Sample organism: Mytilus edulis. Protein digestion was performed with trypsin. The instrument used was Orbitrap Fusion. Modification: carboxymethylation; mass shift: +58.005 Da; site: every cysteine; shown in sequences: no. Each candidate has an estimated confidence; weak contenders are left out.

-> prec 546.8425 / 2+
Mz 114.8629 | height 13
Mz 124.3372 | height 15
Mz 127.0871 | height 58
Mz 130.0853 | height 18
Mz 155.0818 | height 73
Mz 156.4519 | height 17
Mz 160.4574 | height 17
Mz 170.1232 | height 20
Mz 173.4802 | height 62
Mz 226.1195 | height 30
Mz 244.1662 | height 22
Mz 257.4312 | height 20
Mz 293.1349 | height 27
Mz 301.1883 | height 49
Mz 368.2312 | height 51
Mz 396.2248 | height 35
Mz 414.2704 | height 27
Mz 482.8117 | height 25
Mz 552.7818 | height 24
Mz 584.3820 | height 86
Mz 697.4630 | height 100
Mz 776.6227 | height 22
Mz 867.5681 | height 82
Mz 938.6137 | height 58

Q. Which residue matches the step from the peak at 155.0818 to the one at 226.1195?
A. It works out to 71.0377, which fits alanine (A) (residue mass 71.0371).

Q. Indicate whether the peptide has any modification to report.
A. Modifications to report: none.

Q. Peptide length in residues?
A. The peptide has 12 residues.

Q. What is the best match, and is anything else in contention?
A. GPAGIIGLIGPK (secure)

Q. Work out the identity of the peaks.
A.
a2 127.0871
y1-NH3 130.0853
b2 155.0818
b3 226.1195
y2 244.1662
y3 301.1883
a5 368.2312
b5 396.2248
y4 414.2704
y6 584.3820
y7 697.4630
y9 867.5681
y10 938.6137

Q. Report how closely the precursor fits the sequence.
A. m/z calculated: 546.8424. Resulting error: +0.2 ppm.